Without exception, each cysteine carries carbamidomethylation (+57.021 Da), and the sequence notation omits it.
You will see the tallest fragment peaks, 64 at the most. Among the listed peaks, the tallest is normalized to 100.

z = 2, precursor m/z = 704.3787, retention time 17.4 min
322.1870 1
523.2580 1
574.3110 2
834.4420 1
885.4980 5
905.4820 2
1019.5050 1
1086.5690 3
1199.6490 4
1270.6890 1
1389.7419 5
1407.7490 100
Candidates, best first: {"HAISNPTLANLEK": 0.99}
Molecular formula: C61H102N18O20
Error: -6.3 ppm
Backbone bonds with an ion: 7 of 12
Protein match: Cytochrome c oxidase polypeptide V (PDIGIT_LOCUS4177, A0A9W4U897)
Residues: 47-59
Measured neutral mass: 1406.743 Da
Peak assignments:
322.1870 1 b3
523.2580 1 b5
574.3110 2 y5
834.4420 1 b8
885.4980 5 y8
905.4820 2 b9
1019.5050 1 b10
1086.5690 3 y10
1199.6490 4 y11
1270.6890 1 y12
1389.7419 5 ?
1407.7490 100 precursor

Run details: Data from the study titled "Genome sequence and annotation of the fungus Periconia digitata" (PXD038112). This one is from Periconia digitata. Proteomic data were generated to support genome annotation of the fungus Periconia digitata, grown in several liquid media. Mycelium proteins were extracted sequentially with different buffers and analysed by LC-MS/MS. Digest: trypsin. MS used: timsTOF Pro.